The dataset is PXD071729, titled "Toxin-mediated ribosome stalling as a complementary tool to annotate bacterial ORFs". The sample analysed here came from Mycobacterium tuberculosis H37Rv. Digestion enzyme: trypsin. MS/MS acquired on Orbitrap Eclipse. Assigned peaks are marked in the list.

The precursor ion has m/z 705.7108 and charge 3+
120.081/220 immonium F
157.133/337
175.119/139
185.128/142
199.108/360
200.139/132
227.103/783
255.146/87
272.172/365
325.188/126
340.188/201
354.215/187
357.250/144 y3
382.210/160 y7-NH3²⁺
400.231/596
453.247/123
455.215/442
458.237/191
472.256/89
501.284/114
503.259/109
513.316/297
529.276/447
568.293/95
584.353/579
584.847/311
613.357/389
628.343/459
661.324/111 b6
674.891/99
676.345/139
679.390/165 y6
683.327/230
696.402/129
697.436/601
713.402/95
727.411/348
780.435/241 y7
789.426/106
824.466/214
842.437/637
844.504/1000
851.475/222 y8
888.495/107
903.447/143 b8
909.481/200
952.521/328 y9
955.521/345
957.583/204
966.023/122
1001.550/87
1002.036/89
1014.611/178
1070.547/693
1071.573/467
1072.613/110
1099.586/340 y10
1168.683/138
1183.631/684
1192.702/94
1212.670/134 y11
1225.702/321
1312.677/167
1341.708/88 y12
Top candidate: LSM[Oxidation]AEILEIFTATGQHPLK - 0.90
Modified residues: oxidation on M3; Monoisotopic mass: 2114.1082 Da; Error: +1.1 ppm; Backbone bonds with an ion: 9 of 18; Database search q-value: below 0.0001; From protein: Probable fatty acid methyltransferase Rv3720 (Rv3720, O69687); Protein's organism: Mycobacterium tuberculosis
Probably mixed in: AIGPGGLFLALPGAR (2+, m/z 705.42): 175.119 is y1, 185.128 is b2, 400.231 is y4, 453.247 is b6, 513.316 is y5, 584.353 is y6, 697.436 is y7, 713.402 is b8, 844.504 is y8, 957.583 is y9, 1014.611 is y10, 1168.683 is y12, 1225.702 is y13